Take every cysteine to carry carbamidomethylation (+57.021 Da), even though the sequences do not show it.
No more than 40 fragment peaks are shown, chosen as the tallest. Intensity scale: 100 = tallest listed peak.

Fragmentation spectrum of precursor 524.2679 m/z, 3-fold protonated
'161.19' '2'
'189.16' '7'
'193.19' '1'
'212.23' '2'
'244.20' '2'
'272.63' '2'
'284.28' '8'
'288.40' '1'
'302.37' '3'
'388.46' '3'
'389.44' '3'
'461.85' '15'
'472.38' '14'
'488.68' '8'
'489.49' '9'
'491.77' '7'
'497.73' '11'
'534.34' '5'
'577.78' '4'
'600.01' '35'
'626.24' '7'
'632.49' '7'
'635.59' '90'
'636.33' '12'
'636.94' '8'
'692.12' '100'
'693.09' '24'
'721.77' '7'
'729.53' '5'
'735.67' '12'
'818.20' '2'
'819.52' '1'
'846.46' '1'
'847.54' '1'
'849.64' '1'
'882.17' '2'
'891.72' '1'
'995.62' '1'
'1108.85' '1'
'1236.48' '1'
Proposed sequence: TSLAMNSHPEDLKK
Conf.: secure, 99%
Other contenders: nothing close
Modifications: none
Intensity explained: 65%
Bond coverage: 8 of 13
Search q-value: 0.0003
Protein: Ciliary microtubule inner protein 4 (Cimip4, Q9D9J2)
Location: 74-87
Precursor neutral mass: 1569.782 Da
Explained peaks:
'161.19' '2' (a(2))
'189.16' '7' (b(2))
'193.19' '1' (?)
'212.23' '2' (?)
'244.20' '2' (?)
'272.63' '2' (?)
'284.28' '8' (b(3)-H2O)
'288.40' '1' (?)
'302.37' '3' (b(3))
'388.46' '3' (y(3))
'389.44' '3' (?)
'461.85' '15' (?)
'472.38' '14' (?)
'488.68' '8' (?)
'489.49' '9' (?)
'491.77' '7' (?)
'497.73' '11' (?)
'534.34' '5' (y(9)++)
'577.78' '4' (?)
'600.01' '35' (y(10)++)
'626.24' '7' (?)
'632.49' '7' (y(5))
'635.59' '90' (y(11)++)
'636.33' '12' (?)
'636.94' '8' (?)
'692.12' '100' (y(12)++)
'693.09' '24' (?)
'721.77' '7' (?)
'729.53' '5' (y(6))
'735.67' '12' (y(13)++)
'818.20' '2' (?)
'819.52' '1' (?)
'846.46' '1' (?)
'847.54' '1' (?)
'849.64' '1' (?)
'882.17' '2' (?)
'891.72' '1' (?)
'995.62' '1' (?)
'1108.85' '1' (?)
'1236.48' '1' (?)

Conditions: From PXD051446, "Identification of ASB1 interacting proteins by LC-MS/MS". Sample: Mus musculus. Anti-ASB1 immunoprecipitation from testis lysate with protein A/G beads, SDS-PAGE, in-gel reduction, alkylation and tryptic digestion, StageTip desalting; LTQ Orbitrap Velos, CID with ion trap MS/MS, label-free quantification. The proteins were cleaved with trypsin. Run on LTQ Orbitrap Velos. Expect fragment mass errors of up to 0.5 m/z.